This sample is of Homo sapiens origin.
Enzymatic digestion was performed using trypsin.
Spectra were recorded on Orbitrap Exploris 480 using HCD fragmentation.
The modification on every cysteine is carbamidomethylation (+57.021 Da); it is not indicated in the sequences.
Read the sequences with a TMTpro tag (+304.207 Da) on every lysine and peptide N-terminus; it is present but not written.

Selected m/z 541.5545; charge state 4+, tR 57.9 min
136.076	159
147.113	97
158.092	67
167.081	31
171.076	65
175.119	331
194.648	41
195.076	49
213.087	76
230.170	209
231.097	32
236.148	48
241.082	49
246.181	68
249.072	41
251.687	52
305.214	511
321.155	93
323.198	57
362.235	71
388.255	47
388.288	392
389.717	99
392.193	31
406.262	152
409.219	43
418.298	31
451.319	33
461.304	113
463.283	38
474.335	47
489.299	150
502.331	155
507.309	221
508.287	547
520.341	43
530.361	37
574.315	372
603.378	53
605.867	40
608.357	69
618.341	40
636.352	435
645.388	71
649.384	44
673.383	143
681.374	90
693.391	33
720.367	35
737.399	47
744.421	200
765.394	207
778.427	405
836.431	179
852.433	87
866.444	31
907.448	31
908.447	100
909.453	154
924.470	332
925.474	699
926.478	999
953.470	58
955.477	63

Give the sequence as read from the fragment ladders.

From precursor m/z 541.5545 and charge 4+, the neutral mass comes to 2162.189 Da.

The y ions, taken from the C-terminus, build up from water plus a proton (19.018):
y2 249.072: +230.054 = perhaps D + D
y3 681.374: +432.302 = K(+304.21)
y4 778.427: +97.053 = P
Subtracting the last y ion from MH+: 1384.77 = a stretch of undetermined residues

Reading the b ions from the N-terminus, with a proton (1.007) as the start:
b1 406.262: +405.255 = T with the terminal +304.21
b2 507.309: +101.047 = T
b3 636.352: +129.043 = E
b4 765.394: +129.042 = E
b5 866.444: +101.050 = T
b6 953.470: +87.026 = S

Across the two ladders, b 953.470 to the complement of y 778.427: 432.31 = K(+304.21)

From these steps alone: TTEETSKPK[230.054 Da].

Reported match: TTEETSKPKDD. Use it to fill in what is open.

- DD: calculated 230.054, observed 230.054
The peptide's calculated mass is 2162.189 Da.

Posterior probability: 0.99
Ions assigned: 925.474: a6, 305.214: tag ion, 636.352: b3, 778.427: y4, 507.309: b2, 765.394: b4, 406.262: b1, 489.299: b2-H2O, 389.717: y4++, 681.374: y3, 645.388: int. PKD, 608.357: a3, 953.470: b6, 737.399: a4, 649.384: y6++, 249.072: y2, 605.867: y5++, 618.341: b3-H2O, 693.391: b7++, 866.444: b5